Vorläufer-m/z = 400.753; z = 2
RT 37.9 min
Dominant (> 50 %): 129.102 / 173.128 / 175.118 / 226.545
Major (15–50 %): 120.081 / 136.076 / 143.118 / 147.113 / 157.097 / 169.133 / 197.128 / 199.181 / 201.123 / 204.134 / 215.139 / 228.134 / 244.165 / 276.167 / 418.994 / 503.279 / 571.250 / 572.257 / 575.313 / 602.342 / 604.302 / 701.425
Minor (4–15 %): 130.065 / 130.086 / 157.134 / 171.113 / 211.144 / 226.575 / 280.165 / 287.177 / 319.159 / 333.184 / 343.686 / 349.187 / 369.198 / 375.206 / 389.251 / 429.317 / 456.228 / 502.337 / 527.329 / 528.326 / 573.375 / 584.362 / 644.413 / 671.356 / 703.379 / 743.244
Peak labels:
  129.102 a(2)+
  157.097 b(2)+
  175.118 y(1)+
  228.134 b(3)+
  276.167 y(2)+
  389.251 y(3)+
  502.337 y(4)+
  573.375 y(5)+
  644.413 y(6)+
  701.425 y(7)+
Potential peptides:
#1 VGAALLTR [99%]
PTMs: none
Formula: C35H65N11O10
Calculated monoisotopic mass: 799.4916 Da
Backbone bonds with an ion: 7 of 7
From protein: Cytidine deaminase (CBS1_03095, A0ABX5QQW1)
Residues: 26-33
Neutral mass: 799.491 Da
Cleavage: one end was not made by the enzyme
Residues the ladder does not order: none

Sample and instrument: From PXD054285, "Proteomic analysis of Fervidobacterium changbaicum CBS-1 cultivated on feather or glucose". Species: Fervidobacterium changbaicum. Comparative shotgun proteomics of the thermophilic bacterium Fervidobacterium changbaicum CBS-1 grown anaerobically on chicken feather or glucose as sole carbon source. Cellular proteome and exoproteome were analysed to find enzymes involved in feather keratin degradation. Sample details: strain: CBS-1; genome: CP026721. The proteins were cleaved with trypsin. Acquired on Orbitrap Exploris 480.